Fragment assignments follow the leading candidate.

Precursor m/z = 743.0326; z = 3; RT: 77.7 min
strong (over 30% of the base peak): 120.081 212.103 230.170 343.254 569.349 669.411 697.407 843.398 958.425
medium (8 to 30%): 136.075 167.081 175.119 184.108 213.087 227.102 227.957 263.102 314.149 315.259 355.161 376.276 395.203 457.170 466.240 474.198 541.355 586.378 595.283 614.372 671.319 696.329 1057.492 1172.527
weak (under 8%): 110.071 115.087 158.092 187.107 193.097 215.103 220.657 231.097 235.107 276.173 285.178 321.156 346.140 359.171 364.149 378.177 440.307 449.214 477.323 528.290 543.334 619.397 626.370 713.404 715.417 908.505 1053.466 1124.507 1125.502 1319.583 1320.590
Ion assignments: imm(F) 120.081, imm(Y) 136.075, y1-17 158.092, y1 175.119, int PN-28 184.108, int DV-28 187.107, int PN 212.103, int TE-18 213.087, int DV 215.103, int PE 227.102, tag ion 230.170, int TE 231.097, int FD-28 235.107, int FD 263.102, a1 315.259, y2-17 321.156, b1 343.254, int DFT-18 346.140, int PEQ 355.161, int PNF 359.171, int DFT 364.149, y3-17 378.177, y3 395.203, b2 440.307, y4-17 449.214, y4 466.240, int PNFD 474.198, a3 541.355, b3 569.349, y5 595.283, a4 669.411, y6 696.329, b4 697.407, y7 843.398, b6 908.505, y8 958.425, y9 1057.492, y10 1172.527, y11 1319.583, y11 M+1 1320.590
Peptide call: [+229.1629]-LPEQPNFDVDFTEAGYR (secure)
Modified residues: a TMT 6/10/11-plex tag on the N-terminus | Calculated mass: 2226.0796 Da | Explained intensity: 80% | Order taken from the database: P5-N6, G15-Y16

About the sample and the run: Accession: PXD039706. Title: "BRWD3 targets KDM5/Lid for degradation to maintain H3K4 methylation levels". Organism: Drosophila melanogaster. Recorded for this sample: material: embryos; time: 18-24 h after egg laying; extract: anti-HA immunoprecipitation; mixed conditions: BRWD3-HA IP and Oregon-R control IP, 3 replicates each. Enzyme: trypsin. These are HCD spectra acquired on Orbitrap Fusion.